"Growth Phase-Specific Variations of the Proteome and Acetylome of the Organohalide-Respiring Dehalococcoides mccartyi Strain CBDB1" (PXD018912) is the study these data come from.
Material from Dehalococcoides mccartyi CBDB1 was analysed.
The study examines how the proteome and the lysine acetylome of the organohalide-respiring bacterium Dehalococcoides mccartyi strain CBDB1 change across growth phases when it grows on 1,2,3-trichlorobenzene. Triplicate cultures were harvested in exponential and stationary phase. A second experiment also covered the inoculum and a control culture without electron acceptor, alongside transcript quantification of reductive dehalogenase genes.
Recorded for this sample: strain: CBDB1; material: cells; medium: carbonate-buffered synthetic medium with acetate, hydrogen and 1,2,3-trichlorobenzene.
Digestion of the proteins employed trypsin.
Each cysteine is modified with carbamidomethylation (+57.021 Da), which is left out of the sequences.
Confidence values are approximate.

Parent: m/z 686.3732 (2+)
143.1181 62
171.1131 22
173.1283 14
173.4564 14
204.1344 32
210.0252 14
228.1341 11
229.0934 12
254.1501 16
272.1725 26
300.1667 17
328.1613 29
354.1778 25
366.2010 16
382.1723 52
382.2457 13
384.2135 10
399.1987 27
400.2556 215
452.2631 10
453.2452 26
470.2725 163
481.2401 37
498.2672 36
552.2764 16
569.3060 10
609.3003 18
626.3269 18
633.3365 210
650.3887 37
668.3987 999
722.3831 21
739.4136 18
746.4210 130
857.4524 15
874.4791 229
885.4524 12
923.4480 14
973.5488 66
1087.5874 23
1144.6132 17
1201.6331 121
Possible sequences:
  AVGGNVQIYPTPR - 99%
Backbone bonds with an ion: 9 of 12; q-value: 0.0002; From protein: ATP-dependent Clp protease, ATP-binding subunit ClpC (clpA, A0A916KN40); Location: 74-86; Taxon: Dehalococcoides mccartyi; Neutral mass: 1370.732 Da; Order not fixed by the main ion series: A1-V2, P10-T11, P12-R13
Peak annotations: 874.4791 -> y(7) | 633.3365 -> y(5) | 470.2725 -> y(4) | 746.4210 -> y(6) | 1201.6331 -> y(11) | 973.5488 -> y(8) | 143.1181 -> a(2) | 382.1723 -> b(5)-NH3 | 481.2401 -> b(6)-NH3 | 498.2672 -> b(6) | 328.1613 -> int(VGGN) | 399.1987 -> b(5) | 453.2452 -> y(4)-NH3 | 272.1725 -> y(2) | 1087.5874 -> y(9) | 171.1131 -> b(2) | 722.3831 -> b(8)-NH3 | 609.3003 -> b(7)-NH3 | 739.4136 -> b(8) | 626.3269 -> b(7) | 1144.6132 -> y(10) | 857.4524 -> y(7)-NH3 | 229.0934 -> int(GGN) | 885.4524 -> b(9)-NH3 | 228.1341 -> b(3) | 452.2631 -> y(4)-H2O